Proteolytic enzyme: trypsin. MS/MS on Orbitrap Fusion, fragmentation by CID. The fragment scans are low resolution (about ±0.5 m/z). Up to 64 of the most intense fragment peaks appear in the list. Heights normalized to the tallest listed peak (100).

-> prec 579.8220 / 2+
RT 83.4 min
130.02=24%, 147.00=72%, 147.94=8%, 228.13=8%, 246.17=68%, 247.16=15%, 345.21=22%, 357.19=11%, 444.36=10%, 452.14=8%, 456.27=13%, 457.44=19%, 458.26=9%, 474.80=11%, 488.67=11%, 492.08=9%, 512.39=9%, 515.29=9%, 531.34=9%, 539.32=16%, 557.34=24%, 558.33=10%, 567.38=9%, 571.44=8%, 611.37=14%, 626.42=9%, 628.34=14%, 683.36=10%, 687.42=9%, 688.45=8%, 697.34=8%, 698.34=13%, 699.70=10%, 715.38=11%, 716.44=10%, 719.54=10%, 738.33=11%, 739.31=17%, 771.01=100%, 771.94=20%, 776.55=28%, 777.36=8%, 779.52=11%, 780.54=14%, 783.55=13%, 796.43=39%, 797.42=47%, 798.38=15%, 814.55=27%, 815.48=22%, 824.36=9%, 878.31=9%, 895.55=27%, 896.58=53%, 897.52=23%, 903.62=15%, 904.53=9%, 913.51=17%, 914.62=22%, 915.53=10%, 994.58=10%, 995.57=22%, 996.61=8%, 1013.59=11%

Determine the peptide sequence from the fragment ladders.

The uncharged mass of the precursor at m/z 579.8220 (2+) is 1157.629 Da.

y-ion ladder, read starting at the C-terminus, from H2O plus a proton (19.018):
y1 147.00: +127.98 = K/Q
y2 246.17: +99.17 = V
y3 345.21: +99.04 = V
y4 444.36: +99.15 = V
y5 531.34: +86.98 = S
From: last y ion; to: whole peptide (MH+); difference: 627.30 = residues left unassigned

b ladder from the N-terminus, baseline proton = 1.007:
b2 228.13: +227.12 = perhaps A + R, or K/Q + V, or L/I + N (order unknown)
b4 458.26: +230.13 = perhaps D + D, or E + T, or M + V (order unknown)
b5 557.34: +99.08 = V
b6 628.34: +71.00 = A
b7 715.38: +87.04 = S
b8 814.55: +99.17 = V
b9 913.51: +98.96 = V
Delta (MH+ - H2O - last b): 227.12 = perhaps A + R, or K/Q + V, or L/I + N (order unknown)

Partial sequence: (227.12 Da)(230.13 Da)VASVVV(K/Q).

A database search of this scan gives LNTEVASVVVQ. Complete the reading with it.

227.12 = LN (calculated 227.127)
230.13 = TE (calculated 230.090)
Its calculated mass is 1157.629 Da, and the precursor gives 1157.629.

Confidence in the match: very strong
Matched peaks: y1 = 147.00, b2 = 228.13, y2 = 246.17, y3 = 345.21, y4 = 444.36, b4 = 458.26, y5 = 531.34, b5-H2O = 539.32, b5 = 557.34, b5 13C = 558.33, b6-NH3 = 611.37, b6 = 628.34, a7 = 687.42, b7-H2O = 697.34, b7-NH3 = 698.34, b7 = 715.38, b8-H2O = 796.43, b8-NH3 = 797.42, b8-NH3 13C = 798.38, b8 = 814.55, b9-H2O = 895.55, b9-NH3 = 896.58, b9-NH3 13C = 897.52, b9 = 913.51, b10-H2O = 994.58, b10-NH3 = 995.57, b10-NH3 13C = 996.61